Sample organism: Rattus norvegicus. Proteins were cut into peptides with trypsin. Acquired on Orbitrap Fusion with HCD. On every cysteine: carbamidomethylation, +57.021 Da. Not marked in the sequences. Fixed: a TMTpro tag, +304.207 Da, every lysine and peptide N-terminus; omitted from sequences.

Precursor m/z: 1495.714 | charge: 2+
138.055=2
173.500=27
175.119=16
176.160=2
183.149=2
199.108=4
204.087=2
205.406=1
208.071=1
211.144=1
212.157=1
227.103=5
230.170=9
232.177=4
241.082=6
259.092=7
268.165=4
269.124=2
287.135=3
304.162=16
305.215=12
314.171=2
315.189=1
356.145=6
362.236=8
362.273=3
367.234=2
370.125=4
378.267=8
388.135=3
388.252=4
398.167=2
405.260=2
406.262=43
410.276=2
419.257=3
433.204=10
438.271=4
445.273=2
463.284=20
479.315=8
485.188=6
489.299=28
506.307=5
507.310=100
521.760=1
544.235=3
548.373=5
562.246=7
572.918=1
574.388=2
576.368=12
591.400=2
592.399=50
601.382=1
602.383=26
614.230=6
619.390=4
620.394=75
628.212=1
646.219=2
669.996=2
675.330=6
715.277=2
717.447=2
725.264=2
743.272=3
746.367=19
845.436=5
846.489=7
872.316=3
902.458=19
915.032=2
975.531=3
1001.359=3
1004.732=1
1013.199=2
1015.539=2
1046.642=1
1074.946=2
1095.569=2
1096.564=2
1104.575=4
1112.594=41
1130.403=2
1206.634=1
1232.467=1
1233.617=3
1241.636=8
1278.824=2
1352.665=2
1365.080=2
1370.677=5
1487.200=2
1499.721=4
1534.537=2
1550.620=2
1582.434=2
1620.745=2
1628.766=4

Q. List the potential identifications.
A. TTIPEEEEEEEEEPIGVAIEEER
Match confidence: 99%
Close rivals: none

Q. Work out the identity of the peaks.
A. 507.310 b2, 620.394 b3, 592.399 a3, 406.262 b1, 1112.594 y10, 489.299 b2-H2O, 602.383 b3-H2O, 902.458 y8, 746.367 y6, 175.119 y1, 304.162 y2, 305.215 intact tag, 433.204 y3, 378.267 a1, 1241.636 y11, 479.315 a2, 562.246 y4, 846.489 b5, 259.092 internal EE, 614.230 internal PEEEE, 675.330 y5, 241.082 internal EE-H2O, 356.145 internal PEE, 485.188 internal PEEE, 1370.677 y12, 227.103 internal PE, 845.436 y7, 1499.721 y13, 370.125 internal EEE-H2O, 1104.575 b7, 199.108 internal PE-CO, 268.165 internal PIG, 438.271 internal PIGVA, 1628.766 y14, 743.272 internal PEEEEE, 1233.617 b8, 975.531 b6, 287.135 y2-NH3, 388.135 internal EEE, 544.235 y4-H2O, 183.149 internal IP-CO, 1096.564 y10-NH3 M+1, 1015.539 y9, 367.234 internal PIGV, 717.447 b4, 1487.200 precursor-NH3(2+), 1095.569 y10-NH3, 1620.745 b11, 1352.665 y12-H2O, 314.171 internal AIE, 211.144 internal IP

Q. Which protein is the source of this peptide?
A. Lamin-B1 (Lmnb1, G3V7U4), residues 548 to 570.